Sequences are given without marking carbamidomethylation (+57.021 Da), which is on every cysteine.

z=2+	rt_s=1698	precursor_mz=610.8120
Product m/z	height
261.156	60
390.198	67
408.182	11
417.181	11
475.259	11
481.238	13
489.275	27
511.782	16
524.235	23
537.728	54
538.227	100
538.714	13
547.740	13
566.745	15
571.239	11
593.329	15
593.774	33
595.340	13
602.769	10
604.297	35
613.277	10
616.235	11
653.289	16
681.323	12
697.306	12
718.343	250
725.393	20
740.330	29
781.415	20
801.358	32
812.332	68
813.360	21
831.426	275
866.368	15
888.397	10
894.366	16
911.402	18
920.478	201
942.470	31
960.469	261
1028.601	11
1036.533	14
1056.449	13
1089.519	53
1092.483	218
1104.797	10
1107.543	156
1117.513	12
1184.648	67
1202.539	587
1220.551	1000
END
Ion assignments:
- y4+, 489.275
- y5+ +D, 604.297
- y6+ +N, 718.343
- y7+ +I, 831.426
- y8+ +E, 960.469
- y9+ +F, 1107.543
- b2+ +LF, 261.156
- b3+ +E, 390.198
- y8-H2O+, 942.470
- y9-H2O+, 1089.519
- b7-H2O+, 801.358
Proposed sequence: LFEINDSINR [99%]
Formula: C53H85N15O18
Calculated monoisotopic mass: 1219.6197 Da
Precursor error: -8.4 ppm
Intensity explained: 31%
Bond coverage: 6 of 9
Organism: Periconia digitata
Neutral mass: 1219.609 Da

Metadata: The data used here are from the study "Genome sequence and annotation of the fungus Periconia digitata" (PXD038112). Sampled organism(s): Periconia digitata. Recorded for this sample: strain: Y3 (CNCM I-4278); material: mycelium. The digest was prepared with trypsin. The mass spectrometer used for acquisition was timsTOF Pro.